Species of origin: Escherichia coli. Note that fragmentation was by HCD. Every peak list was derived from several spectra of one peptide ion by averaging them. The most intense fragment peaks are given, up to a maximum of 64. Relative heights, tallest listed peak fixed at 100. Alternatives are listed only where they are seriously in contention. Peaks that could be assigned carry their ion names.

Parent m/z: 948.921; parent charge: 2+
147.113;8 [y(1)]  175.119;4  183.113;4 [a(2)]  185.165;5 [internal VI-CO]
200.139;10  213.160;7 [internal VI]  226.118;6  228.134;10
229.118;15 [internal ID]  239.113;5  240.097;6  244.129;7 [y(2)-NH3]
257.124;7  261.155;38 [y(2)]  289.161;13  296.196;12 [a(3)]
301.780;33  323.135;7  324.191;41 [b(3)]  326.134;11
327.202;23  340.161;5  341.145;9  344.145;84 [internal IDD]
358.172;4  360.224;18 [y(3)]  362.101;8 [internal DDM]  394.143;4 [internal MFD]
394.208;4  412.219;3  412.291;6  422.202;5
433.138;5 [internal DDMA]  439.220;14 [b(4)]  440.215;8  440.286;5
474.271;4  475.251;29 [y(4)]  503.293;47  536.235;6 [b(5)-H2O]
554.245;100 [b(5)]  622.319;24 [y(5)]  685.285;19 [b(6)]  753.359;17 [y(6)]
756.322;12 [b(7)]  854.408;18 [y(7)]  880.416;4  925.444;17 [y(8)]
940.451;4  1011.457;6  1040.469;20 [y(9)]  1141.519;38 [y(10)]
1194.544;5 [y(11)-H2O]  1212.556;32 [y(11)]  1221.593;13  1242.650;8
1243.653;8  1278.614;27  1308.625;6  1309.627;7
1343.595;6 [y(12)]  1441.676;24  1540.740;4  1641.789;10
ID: Q[Gln->pyro-Glu]VIDDMATDATMFDVNK - almost certain, 99%
Modified residues: cyclisation to pyroglutamate on Q1; Elemental formula: C80H125N19O30S2; Calculated monoisotopic mass: 1895.8281 Da; Intensity explained: 63%; Bond coverage: 14 of 16; Source protein: Uncharacterized lipoprotein YdcL (ydcL, P64451); Residues: 205-221; Residues the ladder does not order: Q1-I3